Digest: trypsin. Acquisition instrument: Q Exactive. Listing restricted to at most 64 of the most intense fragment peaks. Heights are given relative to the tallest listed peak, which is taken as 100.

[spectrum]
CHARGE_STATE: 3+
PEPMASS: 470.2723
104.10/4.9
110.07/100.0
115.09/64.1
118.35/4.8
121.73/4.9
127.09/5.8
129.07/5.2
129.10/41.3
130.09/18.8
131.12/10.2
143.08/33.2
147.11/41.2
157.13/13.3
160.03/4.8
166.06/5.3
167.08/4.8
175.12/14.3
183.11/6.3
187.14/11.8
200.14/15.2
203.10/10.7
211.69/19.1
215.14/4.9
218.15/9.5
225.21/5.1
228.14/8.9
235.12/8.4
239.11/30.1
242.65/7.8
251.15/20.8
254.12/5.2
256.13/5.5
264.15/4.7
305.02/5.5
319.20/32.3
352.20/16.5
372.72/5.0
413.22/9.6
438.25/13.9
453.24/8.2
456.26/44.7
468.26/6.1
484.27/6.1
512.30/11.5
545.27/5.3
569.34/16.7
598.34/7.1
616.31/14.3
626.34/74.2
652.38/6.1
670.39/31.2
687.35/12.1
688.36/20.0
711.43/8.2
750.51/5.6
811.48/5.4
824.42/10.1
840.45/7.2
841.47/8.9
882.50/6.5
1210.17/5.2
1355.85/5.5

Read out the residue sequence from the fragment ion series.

Precursor neutral mass is 1407.795 Da (m/z 470.2723, charge state 3+).

y ions read from the C-terminal end; the starting point is water plus a proton (19.018):
y1 147.11: +128.09 = K
y2 218.15: +71.04 = A
y3 319.20: +101.05 = T
y4 456.26: +137.06 = H
y5 569.34: +113.08 = L/I
y6 670.39: +101.05 = T
What is left from the last y ion to MH+: 738.41 = residues left unassigned

The b ions, taken from the N-terminus, build up from a proton (1.007):
b2 143.08: +142.07 = a gap consistent with A + A
b4 413.22: +270.14 = a gap consistent with N + R
b5 512.30: +99.08 = V
b6 626.34: +114.04 = N

Joining the ladders at b 626.34 and y 670.39: 113.08 = L/I

So far the sequence reads [142.07][270.14]VNLTLHTAK, with masses in place of the unread parts. Any L could be I.

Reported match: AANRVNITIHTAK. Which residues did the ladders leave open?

AA accounts for the 142.07 gap (calc. 142.074).
NR accounts for the 270.14 gap (calc. 270.144).
Peptide mass: 1407.795 Da (calculated).

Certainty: very strong
Assigned peaks: imm(H) = 110.07, a2 = 115.09, y1-H2O = 129.10, y1-NH3 = 130.09, b2 = 143.08, y1 = 147.11, int IT-CO = 187.14, y2-H2O = 200.14, int IT = 215.14, y2 = 218.15, int NI = 228.14, b3-H2O = 239.11, int IH = 251.15, y3 = 319.20, int TIH = 352.20, b4 = 413.22, y4-H2O = 438.25, y4 = 456.26, b5 = 512.30, y5 = 569.34, a6 = 598.34, b6 = 626.34, y6-H2O = 652.38, y6 = 670.39